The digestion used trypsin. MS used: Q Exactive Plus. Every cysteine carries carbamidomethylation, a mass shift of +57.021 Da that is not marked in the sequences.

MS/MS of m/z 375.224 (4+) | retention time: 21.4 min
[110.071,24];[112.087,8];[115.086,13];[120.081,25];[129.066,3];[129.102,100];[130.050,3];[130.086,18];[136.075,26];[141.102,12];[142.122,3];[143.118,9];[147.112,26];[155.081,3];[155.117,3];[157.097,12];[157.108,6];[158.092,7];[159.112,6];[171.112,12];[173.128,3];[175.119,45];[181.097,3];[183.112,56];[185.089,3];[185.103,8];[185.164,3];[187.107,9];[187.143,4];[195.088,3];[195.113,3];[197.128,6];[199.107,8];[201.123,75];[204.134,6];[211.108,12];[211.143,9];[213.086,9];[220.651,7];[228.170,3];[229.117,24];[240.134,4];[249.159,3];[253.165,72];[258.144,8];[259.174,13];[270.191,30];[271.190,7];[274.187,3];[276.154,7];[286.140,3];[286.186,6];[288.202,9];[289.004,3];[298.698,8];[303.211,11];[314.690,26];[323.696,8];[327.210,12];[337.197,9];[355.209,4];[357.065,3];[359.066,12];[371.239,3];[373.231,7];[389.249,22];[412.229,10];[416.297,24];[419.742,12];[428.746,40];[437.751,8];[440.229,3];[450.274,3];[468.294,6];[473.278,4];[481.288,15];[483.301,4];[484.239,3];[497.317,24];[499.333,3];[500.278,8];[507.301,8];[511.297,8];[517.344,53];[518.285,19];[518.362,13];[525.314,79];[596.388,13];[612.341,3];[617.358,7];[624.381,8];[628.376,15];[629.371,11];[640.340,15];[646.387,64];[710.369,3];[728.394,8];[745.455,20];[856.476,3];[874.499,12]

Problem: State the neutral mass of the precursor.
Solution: Multiplying (m/z − 1.00728) by 4 gives a neutral mass of 1496.867 Da.

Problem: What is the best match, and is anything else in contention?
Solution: IRPTGVEVETLRK - almost certain

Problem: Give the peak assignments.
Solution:
112.09	imm R-NH3
129.10	y1-H2O
130.09	y1-NH3
147.11	y1
157.10	int GV
171.11	int PT-CO
175.12	b3-H2O^2
181.10	int PT-H2O
199.11	int PT
201.12	int VE-CO
211.11	int VE-H2O
229.12	int VE
240.13	int TGV-H2O
249.16	y6^3
253.17	b2-NH3
258.14	int TGV
259.17	y4^2
270.19	b2
286.14	int GVE
286.19	y2-NH3
303.21	y2
314.69	y5-H2O^2
323.70	y5^2
337.20	int RPT-H2O
355.21	int RPT
371.24	int TLR
373.23	y6^2
412.23	int RPTG
416.30	y3
428.75	y7-H2O^2
437.75	y7^2
468.29	b4
484.24	int PTGVE
497.32	a5
499.33	y4-H2O
500.28	int ETLR
507.30	b5-H2O
517.34	y4
525.31	b5
596.39	a6
624.38	b6
628.38	y5-H2O
646.39	y5
745.46	y6
874.50	y7

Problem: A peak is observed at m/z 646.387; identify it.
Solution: What appears at m/z 646.387 is y5, namely the last 5 residues (ETLRK), charge 1+.

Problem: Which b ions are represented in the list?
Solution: b2, b4, b5 and b6.

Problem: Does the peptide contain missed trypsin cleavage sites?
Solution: Cleavage did not occur after R12; the total is 1.

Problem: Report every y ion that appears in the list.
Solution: y1, y2, y3, y4, y5, y6 and y7.